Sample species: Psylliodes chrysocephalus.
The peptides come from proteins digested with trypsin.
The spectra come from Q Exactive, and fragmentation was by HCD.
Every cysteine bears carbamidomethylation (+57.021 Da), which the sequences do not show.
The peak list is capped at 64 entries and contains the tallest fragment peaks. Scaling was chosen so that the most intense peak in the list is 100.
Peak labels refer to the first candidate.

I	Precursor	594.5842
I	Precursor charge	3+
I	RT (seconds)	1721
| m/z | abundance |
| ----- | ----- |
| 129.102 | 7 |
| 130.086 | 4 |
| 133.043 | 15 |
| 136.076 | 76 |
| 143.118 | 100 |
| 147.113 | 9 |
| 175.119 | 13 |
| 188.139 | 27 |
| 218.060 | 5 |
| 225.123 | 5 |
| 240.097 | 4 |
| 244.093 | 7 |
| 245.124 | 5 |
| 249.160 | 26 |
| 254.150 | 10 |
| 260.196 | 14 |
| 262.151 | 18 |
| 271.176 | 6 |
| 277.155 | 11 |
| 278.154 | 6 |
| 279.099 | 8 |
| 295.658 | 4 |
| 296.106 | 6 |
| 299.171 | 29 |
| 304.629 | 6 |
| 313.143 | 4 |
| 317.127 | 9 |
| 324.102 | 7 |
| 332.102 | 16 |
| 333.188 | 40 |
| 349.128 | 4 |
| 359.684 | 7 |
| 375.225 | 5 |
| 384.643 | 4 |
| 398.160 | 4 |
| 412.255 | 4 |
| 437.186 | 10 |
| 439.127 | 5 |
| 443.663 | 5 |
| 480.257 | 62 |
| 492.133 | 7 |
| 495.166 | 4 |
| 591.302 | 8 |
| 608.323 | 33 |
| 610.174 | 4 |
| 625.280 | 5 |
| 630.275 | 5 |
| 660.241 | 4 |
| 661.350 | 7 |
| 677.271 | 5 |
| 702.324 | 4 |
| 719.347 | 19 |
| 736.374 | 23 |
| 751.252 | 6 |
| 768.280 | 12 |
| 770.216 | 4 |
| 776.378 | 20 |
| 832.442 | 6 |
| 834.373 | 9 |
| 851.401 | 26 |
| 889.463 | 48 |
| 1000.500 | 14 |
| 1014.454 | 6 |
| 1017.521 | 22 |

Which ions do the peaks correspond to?
175.12 y1 +R, 262.15 y2 +S, 333.19 y3 +A, 480.26 y4 +F, 736.37 y6 +QQ, 851.40 y7 +D, 277.16 b2 +IY, 437.19 b3 +C, 768.28 b6 +GNC, 245.12 y2-17, 295.66 y5-18^2, 719.35 y6-17, 359.68 y6-18^2, 834.37 y7-17, 751.25 b6-17, 249.16 a2, 218.06 int CG, 244.09 int DQ, 279.10 int YD, 296.11 int YC-28, 324.10 int YC, 332.10 int CGN, 439.13 int CYD, 492.13 int CGNC, 495.17 int YCGN, 133.04 immonium C(cam), 136.08 immonium Y

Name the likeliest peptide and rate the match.
- IYCGNCYDQQFASR	0.99